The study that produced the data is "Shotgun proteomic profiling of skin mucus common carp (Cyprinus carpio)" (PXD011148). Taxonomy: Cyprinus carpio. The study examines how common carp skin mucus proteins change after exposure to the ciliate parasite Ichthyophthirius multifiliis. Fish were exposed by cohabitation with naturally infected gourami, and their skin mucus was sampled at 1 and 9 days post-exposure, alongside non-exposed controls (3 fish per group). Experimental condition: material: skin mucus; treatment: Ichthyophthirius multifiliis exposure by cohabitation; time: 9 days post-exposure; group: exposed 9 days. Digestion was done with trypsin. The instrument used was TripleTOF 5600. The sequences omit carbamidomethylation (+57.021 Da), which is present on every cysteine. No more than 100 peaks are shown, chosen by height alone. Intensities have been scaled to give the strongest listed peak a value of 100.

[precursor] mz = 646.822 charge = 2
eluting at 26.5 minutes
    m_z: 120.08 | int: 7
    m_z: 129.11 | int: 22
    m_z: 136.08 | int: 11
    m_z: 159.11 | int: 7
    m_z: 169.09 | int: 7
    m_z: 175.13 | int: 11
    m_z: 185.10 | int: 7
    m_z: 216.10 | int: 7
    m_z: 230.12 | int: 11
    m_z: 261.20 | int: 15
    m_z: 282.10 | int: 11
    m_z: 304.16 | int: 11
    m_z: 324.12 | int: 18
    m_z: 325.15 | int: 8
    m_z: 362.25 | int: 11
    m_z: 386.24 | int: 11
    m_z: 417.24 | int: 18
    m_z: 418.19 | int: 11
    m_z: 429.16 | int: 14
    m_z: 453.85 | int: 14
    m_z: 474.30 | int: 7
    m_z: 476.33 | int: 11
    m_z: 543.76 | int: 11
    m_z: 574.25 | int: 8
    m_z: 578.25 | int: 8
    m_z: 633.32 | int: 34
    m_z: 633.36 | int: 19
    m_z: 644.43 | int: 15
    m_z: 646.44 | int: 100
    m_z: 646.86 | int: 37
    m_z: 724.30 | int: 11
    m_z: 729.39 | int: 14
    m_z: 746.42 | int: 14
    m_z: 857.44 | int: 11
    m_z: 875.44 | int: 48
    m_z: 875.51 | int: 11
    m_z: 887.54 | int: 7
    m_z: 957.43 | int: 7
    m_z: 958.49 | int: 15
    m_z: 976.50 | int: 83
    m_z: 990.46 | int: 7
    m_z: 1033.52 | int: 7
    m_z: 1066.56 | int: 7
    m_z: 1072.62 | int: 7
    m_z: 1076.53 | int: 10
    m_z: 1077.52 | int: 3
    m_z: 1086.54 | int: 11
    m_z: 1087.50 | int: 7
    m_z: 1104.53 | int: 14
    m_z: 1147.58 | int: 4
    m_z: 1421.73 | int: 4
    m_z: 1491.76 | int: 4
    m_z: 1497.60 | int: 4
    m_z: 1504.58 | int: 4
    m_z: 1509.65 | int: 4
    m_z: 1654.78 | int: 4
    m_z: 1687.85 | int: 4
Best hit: TSQTELTDLER - very strong, 99%
Modified residues: none; Elemental formula: C52H89N15O23; Precursor neutral mass: 1291.629 Da; Residues the ladder does not order: T1-S2, T7-D8, E10-R11
Peaks accounted for: 304.16 [y2], 417.24 [y3], 418.19 [b4], 633.32 [y5], 729.39 [y6-NH3], 746.42 [y6], 857.44 [y7-H2O], 875.44 [y7], 958.49 [y8-H2O], 976.50 [y8], 1086.54 [y9-H2O], 1104.53 [y9]